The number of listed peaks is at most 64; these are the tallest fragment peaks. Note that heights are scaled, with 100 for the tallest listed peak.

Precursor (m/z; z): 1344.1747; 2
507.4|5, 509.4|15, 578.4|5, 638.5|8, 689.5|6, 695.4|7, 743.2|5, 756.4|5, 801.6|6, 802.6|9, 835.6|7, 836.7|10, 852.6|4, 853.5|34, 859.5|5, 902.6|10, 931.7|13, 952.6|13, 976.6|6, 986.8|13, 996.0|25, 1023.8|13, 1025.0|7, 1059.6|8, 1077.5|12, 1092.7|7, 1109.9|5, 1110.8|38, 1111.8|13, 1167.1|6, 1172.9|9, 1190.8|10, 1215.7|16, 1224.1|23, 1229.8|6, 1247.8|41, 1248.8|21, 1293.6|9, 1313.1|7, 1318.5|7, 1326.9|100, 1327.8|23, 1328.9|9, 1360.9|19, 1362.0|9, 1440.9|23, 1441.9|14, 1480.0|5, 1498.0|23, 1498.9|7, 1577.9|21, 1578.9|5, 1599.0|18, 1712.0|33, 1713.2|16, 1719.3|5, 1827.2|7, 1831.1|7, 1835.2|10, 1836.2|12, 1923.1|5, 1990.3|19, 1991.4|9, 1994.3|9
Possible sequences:
1. LQNLNDYDLTHLHSAVSAGEPLNR[Label:13C(6)15N(4)] (firm)
Error: +0.4 ppm | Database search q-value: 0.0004 | Source protein: Putative long chain fatty acid-CoA ligase VraA (NWMN_2506, A0A0H3KAL4) | Residues: 285-308 | Species: Staphylococcus aureus | Precursor neutral mass: 2686.335 Da
Fragment annotation:
509.4 → y(4)
638.5 → y(5)
695.4 → y(6)
853.5 → y(8)
952.6 → y(9)
1023.8 → y(10)
1110.8 → y(11)
1247.8 → y(12)
1360.9 → y(13)
1498.0 → y(14)
1599.0 → y(15)
1712.0 → y(16)
1827.2 → y(17)
1990.3 → y(18)
996.0 → y(18)^2
1224.1 → y(22)^2
976.6 → b(8)
1190.8 → b(10)
1327.8 → b(11)
1440.9 → b(12)
1577.9 → b(13)
1835.2 → b(16)
835.6 → y(8)-18
1092.7 → y(11)-18
1229.8 → y(12)-18
1480.0 → y(14)-18
986.8 → y(18)-18^2
1025.0 → y(10) M+1
1111.8 → y(11) M+1
1248.8 → y(12) M+1
1328.9 → b(11) M+1
1362.0 → y(13) M+1
1441.9 → b(12) M+1
1498.9 → y(14) M+1
1578.9 → b(13) M+1
1713.2 → y(16) M+1
1836.2 → b(16) M+1
1991.4 → y(18) M+1

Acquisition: The specimen is from Staphylococcus aureus subsp. aureus str. Newman. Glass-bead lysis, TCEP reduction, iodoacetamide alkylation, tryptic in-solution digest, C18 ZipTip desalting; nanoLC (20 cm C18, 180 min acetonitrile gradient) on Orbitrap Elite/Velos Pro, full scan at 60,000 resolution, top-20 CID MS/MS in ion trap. Sample details: strain: Newman; material: cells; medium: chemically defined medium without methionine; treatment: methionine addition after methionine deprivation; dose: 10 mM methionine. Digestion protease: trypsin. Low-resolution MS/MS; allow 0.5 m/z on fragment masses.